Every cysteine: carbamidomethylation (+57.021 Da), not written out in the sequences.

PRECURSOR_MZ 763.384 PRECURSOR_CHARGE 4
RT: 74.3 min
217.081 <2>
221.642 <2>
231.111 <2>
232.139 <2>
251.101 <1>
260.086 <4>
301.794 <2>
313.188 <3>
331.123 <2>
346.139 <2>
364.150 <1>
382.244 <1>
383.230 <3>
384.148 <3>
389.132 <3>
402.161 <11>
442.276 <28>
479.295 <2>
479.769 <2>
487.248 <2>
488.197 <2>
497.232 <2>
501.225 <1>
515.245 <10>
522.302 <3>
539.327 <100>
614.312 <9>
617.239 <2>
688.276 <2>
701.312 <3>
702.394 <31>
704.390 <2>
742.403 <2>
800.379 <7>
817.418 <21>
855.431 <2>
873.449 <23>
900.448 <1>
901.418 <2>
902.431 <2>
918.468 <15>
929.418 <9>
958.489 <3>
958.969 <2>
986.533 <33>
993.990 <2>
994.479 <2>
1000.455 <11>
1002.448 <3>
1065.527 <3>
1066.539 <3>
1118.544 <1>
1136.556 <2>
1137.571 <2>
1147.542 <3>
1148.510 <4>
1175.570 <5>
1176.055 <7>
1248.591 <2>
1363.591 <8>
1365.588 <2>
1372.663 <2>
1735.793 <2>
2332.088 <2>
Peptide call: SGDAAIVKMIPSKPMCVEAFTDYPPLGR, probability 0.99
Mods: only the fixed ones; Molecular formula: C135H216N34O40S3; Calculated monoisotopic mass: 3049.5075 Da; Explained intensity: 80%
Labelled peaks: 217.081 (int. TD), 221.642 (y4(2+)), 232.139 (y2), 260.086 (b3), 313.188 (int. PSK), 331.123 (b4), 346.139 (int. FTD-18), 364.150 (int. FTD), 384.148 (b5-18), 389.132 (int. PMC), 402.161 (b5), 442.276 (y4), 487.248 (a6), 488.197 (int. PMCV), 497.232 (b6-18), 515.245 (b6), 522.302 (y5-17), 539.327 (y5), 614.312 (b7), 617.239 (int. PMCVE), 688.276 (int. PMCVEA), 701.312 (int. PSKPMC), 702.394 (y6), 742.403 (b8), 800.379 (y7-17), 817.418 (y7), 855.431 (b9-18), 873.449 (b9), 900.448 (y8-18), 918.468 (y8), 986.533 (b10), 1065.527 (y9), 1066.539 (y9 isotope), 1118.544 (y10-18), 1136.556 (y10), 1248.591 (y11-17), 1735.793 (y15-17), 2332.088 (b22-17)

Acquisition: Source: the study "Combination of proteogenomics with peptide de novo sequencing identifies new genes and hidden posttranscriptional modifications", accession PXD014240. Organism(s): Sordaria macrospora. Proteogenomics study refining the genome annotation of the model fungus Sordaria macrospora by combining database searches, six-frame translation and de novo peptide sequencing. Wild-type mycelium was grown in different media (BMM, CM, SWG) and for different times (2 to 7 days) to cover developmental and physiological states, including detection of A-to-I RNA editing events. Experimental condition: strain: R19027 (wild type); genotype: wild type; genome: PRJNA391581; material: mycelium; time: 7 days; medium: BMM liquid medium; method: trypsin digestion, pH 8. Enzymatic digestion was performed using trypsin.